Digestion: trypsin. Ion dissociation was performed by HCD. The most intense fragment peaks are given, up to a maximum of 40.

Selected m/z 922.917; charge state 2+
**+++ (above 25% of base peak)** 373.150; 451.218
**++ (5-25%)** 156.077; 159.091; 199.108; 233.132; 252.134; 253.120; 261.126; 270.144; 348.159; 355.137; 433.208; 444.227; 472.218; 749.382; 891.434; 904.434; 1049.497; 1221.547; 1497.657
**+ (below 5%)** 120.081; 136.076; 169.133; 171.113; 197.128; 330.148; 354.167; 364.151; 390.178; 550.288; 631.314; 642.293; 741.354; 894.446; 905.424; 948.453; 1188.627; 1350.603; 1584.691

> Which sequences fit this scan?
  M(ox)LSFEGDTGPYLQYAH (very high, 99%)

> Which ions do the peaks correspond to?
120.081: Imm-F, 136.076: Imm-Y, 156.077: y1, 197.128: b2-CH4SO, 233.132: a2, 261.126: b2, 330.148: b3-H2O, 348.159: b3, 364.151: internal SFE, 390.178: y3, 631.314: y5, 891.434: y7, 948.453: y8, 1049.497: y9, 1221.547: y11, 1350.603: y12, 1497.657: y13, 1584.691: y14

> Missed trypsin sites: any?
Count: 0.

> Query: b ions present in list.
b2 and b3.

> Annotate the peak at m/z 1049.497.
m/z 1049.497 is due to y9, that is, the last 9 residues (TGPYLQYAH), charge 1+.

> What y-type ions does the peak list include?
y1, y3, y5, y7, y8, y9, y11, y12, y13 and y14.